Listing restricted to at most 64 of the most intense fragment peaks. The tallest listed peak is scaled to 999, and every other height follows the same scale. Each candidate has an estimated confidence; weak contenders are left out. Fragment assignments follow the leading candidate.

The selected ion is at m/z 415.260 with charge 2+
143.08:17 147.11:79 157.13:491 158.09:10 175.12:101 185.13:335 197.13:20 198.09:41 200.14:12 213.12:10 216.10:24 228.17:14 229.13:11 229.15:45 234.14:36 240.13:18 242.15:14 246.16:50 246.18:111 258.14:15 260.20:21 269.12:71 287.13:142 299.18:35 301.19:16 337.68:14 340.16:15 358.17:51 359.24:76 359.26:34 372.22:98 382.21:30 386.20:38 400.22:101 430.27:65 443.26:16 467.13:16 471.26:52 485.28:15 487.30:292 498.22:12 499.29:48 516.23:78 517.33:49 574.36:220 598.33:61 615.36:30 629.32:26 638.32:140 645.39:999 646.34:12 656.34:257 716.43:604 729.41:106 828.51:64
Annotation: 147.11 -> y1 +K; 246.18 -> y2 +V; 359.26 -> y3 +I; 517.33 -> y5 +SA; 574.36 -> y6 +G; 645.39 -> y7 +A; 716.43 -> y8 +A; 185.13 -> b2 +LA; 400.22 -> b5 +AGS; 471.26 -> b6 +A; 229.15 -> y2-17; 382.21 -> b5-18; 157.13 -> a2; 228.17 -> a3; 372.22 -> a5; 443.26 -> a6; 143.08 -> internal AA; 198.09 -> internal AGS-18; 216.10 -> internal AGS; 287.13 -> internal AAGS
Candidates:
* LAAGSAIVK 99%
Mods: none
Matched intensity: 65%
Backbone bonds with an ion: 8 of 8
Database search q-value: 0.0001
From protein: Sister chromatid cohesion protein PDS5 homolog B (Pds5b, Q4VA53)
Protein positions: 880-888
Organism: Mus musculus
Order not shown by the fragments: none

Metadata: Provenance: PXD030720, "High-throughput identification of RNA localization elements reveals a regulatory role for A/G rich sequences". This sample is of Mus musculus origin. Recorded for this sample: material: RNA pull-down eluate from differentiated neuronal cell lysate; extract: desthiobiotinylated RNA affinity purification. The proteins had been digested by trypsin. These spectra were measured on Q Exactive HF. Fragment m/z values are singly charged equivalents where a charge could be assigned, and as recorded otherwise.